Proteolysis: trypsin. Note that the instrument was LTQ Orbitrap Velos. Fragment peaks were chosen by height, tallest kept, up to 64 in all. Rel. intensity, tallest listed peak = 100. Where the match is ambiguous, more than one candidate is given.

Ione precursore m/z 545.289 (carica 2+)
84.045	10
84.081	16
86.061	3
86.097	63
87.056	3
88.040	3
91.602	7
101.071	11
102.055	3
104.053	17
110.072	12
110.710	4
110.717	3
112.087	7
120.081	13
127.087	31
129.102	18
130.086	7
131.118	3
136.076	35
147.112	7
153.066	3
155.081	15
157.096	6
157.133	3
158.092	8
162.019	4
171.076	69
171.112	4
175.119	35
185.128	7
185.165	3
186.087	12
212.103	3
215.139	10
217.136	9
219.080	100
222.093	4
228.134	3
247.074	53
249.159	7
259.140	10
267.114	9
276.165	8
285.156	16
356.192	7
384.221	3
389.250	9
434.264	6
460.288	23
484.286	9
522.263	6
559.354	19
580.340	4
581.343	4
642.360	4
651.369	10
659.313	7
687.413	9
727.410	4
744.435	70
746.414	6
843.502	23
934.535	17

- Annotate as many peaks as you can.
  175.119  y1 +R
276.165  y2 +T
389.250  y3 +I
460.288  y4 +A
559.354  y5 +V
687.413  y6 +Q
744.435  y7 +G
843.502  y8 +V
247.074  b2 +DM
158.092  y1-NH3
259.140  y2-NH3
727.410  y7-NH3
88.040  a1
219.080  a2
129.102  internal VG-CO
157.096  internal VG
157.133  internal AI-CO
171.112  internal VA
185.128  internal AI
186.087  internal GQ
215.139  internal IT
228.134  internal QV
285.156  internal VGQ
356.192  internal GQVA
384.221  internal VGQV
84.045  Q-NH3 immonium
86.097  L/I immonium
101.071  Q immonium
104.053  M immonium
112.087  R-NH3 immonium

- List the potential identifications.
  DMVGQVAITR
P(correct): 0.99

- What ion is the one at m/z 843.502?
  mz=843.502; ion=y8; description=the last 8 residues (VGQVAITR), charge 1+

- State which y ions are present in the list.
  y1, y2, y3, y4, y5, y6, y7 and y8.

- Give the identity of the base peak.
  Peak m/z 219.080 -> a2: the first 2 residues (DM), charge 1+, minus CO.

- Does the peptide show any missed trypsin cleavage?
  No missed cleavages.